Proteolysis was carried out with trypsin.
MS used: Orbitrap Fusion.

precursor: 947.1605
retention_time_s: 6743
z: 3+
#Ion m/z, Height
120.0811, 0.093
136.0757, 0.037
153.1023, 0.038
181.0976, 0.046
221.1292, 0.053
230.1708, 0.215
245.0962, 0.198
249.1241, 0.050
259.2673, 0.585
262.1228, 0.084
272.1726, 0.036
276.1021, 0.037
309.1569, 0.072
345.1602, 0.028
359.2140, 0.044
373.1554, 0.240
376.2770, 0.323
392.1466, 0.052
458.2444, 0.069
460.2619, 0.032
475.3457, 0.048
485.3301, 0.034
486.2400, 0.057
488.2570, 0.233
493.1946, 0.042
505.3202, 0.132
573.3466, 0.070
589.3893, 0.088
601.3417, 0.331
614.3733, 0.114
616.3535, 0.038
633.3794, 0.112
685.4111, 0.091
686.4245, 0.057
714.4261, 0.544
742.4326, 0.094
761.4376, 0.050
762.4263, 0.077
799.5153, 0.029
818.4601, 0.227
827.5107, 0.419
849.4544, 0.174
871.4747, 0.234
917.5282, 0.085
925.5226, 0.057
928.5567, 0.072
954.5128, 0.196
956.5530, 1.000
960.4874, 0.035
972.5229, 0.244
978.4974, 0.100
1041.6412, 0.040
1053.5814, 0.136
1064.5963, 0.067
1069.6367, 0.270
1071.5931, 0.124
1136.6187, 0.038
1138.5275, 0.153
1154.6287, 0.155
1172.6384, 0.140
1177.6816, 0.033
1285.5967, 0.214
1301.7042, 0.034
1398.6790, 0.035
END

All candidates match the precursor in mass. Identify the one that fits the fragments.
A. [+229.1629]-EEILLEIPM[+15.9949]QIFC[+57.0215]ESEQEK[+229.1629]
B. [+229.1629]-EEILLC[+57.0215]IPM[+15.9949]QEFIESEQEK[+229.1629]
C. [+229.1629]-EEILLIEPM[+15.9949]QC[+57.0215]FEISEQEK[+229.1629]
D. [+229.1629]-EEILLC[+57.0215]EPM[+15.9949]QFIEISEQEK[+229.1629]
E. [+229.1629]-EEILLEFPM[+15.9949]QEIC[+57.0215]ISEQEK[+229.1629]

A

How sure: 90%
Identified fragments:
  956.55 b6
  714.43 b4
  827.51 b5
  601.34 b3
  376.28 y1
  1069.64 b7
  373.16 internal PM[+15.9949]Q
  488.26 b2
  230.17 intact tag
  1285.60 y8
  245.10 internal PM[+15.9949]
  849.45 y5
  1138.53 y7
  505.32 y2
  633.38 y3
  978.50 y6
  120.08 imm. F
  762.43 y4
  928.56 a6
  573.35 a3
  486.24 internal IPM[+15.9949]Q
  359.21 b1
  1041.64 a7
  616.35 y3-NH3
  276.10 internal M[+15.9949]Q
  960.49 y6-H2O
  1398.68 y9
  460.26 a2
  799.52 a5
Another precursor seems to contribute: [+229.1629]-LAAEAGETVTFEDVLFVGGDNVK[+229.1629], 3+, precursor 947.17. Ions: y2 475.35, b3 485.33, y3 589.39, b4 614.37, b5 685.41, b6 742.43, y5 761.44, y6 818.46, b7 871.47, y7 917.53, b8 972.52, y8 1064.60, b9 1071.59, b10 1172.64, y9 1177.68